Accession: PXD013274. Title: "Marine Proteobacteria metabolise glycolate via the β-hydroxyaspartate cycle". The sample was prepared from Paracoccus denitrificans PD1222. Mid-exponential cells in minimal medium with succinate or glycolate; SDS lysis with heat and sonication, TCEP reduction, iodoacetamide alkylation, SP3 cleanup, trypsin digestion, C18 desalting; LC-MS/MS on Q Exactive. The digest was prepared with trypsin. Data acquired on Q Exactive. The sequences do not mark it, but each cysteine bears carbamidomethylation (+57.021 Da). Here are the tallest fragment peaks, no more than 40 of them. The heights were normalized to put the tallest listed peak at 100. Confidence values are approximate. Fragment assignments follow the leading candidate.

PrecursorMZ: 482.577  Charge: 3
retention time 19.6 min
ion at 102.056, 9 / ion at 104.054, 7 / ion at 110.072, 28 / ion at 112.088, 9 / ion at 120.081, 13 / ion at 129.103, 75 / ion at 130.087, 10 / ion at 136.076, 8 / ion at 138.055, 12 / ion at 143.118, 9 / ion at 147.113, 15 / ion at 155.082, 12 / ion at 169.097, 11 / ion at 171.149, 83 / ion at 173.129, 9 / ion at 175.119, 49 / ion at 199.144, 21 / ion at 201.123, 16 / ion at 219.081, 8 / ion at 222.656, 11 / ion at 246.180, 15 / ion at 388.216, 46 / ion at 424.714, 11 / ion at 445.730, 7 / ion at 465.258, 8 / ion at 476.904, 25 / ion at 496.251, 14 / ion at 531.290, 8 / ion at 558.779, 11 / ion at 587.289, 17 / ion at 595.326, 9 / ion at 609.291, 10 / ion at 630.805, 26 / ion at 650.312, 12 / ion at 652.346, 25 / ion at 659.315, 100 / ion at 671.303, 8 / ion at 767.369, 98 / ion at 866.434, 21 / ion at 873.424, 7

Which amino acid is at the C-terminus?
Arginine, i.e. R.

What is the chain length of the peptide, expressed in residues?
Peptide length = 13 residues.

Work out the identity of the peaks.
y1	175.119
y3^2+	222.656
y6^2+	388.216
y7^2+	445.730
y9^2+	558.779
y10^2+	587.289
y11^2+	630.805
y12^2+	659.315
b7	671.303
y7-17	873.424
y12-18^2+	650.312
b2-17	169.097
precursor-17^3+	476.904
immonium E	102.056
immonium M	104.054
immonium R-17	112.088

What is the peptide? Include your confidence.
KGSGPEDMAEIRR
Probability: 99%

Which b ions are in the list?
b7.

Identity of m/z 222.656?
Assignment for m/z 222.656: y3^2+, i.e. the last 3 residues (IRR), charge 2+.

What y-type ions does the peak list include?
y1, y3, y6, y7, y9, y10, y11 and y12.